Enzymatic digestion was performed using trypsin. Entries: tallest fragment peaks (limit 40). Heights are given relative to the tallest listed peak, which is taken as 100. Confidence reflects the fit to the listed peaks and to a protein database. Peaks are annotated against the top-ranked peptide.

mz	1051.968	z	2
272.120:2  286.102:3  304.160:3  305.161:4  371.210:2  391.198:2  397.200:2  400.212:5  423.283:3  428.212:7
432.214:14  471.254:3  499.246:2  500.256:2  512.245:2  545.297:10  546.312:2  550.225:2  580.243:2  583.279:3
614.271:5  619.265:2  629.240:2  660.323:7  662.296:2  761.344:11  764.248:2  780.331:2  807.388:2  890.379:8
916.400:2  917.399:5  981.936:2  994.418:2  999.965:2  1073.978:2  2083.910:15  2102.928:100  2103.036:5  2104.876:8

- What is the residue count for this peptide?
  Peptide length = 19 residues.

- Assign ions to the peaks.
  y2 = 304.16, y4 = 432.21, y5 = 545.30, y6 = 660.32, y7 = 807.39, y16^2 = 916.40, b3 = 272.12, b5 = 428.21, b6 = 499.25, b7 = 614.27, b8 = 761.34, b9 = 890.38, a5 = 400.21, a6 = 471.25

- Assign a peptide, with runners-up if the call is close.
  AAEGVADFEYENFDLGAER
Probability: 99%
Alternative assignments: none found

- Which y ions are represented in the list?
  y2, y4, y5, y6, y7 and y16.

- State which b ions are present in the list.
  b3, b5, b6, b7, b8 and b9.

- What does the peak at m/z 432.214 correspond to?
  m/z: 432.214 | Ion: y4 | Description: the last 4 residues (GAER), charge 1+